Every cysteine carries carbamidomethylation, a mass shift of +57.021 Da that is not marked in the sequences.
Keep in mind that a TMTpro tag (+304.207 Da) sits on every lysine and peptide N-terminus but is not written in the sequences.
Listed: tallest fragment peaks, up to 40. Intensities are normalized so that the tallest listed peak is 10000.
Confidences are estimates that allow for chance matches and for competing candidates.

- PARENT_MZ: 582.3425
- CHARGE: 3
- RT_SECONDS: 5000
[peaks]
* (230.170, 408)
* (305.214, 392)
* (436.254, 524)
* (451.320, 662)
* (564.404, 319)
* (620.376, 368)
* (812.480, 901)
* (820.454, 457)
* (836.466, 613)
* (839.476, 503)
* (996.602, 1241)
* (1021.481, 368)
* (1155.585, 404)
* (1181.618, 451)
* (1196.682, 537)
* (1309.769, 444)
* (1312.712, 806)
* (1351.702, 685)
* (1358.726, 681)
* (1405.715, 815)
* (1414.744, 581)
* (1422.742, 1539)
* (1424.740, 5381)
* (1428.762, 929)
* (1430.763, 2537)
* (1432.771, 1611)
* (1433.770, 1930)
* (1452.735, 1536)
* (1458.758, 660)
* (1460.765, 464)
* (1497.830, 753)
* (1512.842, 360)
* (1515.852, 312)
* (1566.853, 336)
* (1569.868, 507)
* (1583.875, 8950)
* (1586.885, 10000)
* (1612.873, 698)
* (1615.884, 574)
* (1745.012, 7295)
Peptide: no confident match

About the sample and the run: Organism(s): Rattus norvegicus. Sample details: material: hippocampus; time: aged (70 weeks old at start); tmt mix: ethanol gavage and water gavage rats; fraction: 6. For digestion, trypsin was used. Tandem mass spectra were obtained on Q Exactive HF.